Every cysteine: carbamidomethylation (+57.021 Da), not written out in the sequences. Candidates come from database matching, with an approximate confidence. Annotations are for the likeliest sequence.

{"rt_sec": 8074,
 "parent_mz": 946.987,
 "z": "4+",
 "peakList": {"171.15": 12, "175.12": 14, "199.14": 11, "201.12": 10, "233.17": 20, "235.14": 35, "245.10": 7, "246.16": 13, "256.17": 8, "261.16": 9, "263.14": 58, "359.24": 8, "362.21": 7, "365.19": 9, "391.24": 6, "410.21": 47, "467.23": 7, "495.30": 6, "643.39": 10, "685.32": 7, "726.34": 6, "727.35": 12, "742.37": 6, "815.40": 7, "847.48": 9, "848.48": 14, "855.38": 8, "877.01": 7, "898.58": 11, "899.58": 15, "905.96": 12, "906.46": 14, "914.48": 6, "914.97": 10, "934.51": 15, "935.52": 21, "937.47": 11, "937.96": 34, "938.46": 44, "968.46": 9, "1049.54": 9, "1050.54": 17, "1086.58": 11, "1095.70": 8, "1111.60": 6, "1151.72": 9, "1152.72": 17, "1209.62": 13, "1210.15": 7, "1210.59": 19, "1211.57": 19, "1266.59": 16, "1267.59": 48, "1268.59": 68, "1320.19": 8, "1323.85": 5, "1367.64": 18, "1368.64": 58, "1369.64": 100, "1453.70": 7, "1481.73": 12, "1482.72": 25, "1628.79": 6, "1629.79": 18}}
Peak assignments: {"y1": 175.12, "y6": 726.34, "y7": 855.38, "y10": 1209.62, "y12": 1453.70, "y12^2+": 727.35, "b2": 199.14, "a2": 171.15}
Candidates, best first:
- VVEVLAGEGHLYSHISALLNTQPM(+15.99)LQLEYTATDR [0.60]
- none of these [0.40]
Observed mass: 3783.919 Da
Probably co-isolated: YVFITGCDSGFGNLLAR (2+), giving y2 246.16, b2 263.14, y3 359.24, b3 410.21, y6 643.39, y8 847.48, y9 934.51, y10 1049.54, y12 1266.59, y13 1367.64

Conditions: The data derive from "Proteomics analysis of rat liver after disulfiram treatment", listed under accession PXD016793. Organism of origin: Rattus norvegicus. Experimental condition: strain: Sprague-Dawley; material: liver; treatment: none (standard diet alone); dose: 0 mg/kg body weight; medium: standard diet; time: 12 weeks. The proteins were cleaved with trypsin. Instrument: Q Exactive (fragmentation by HCD).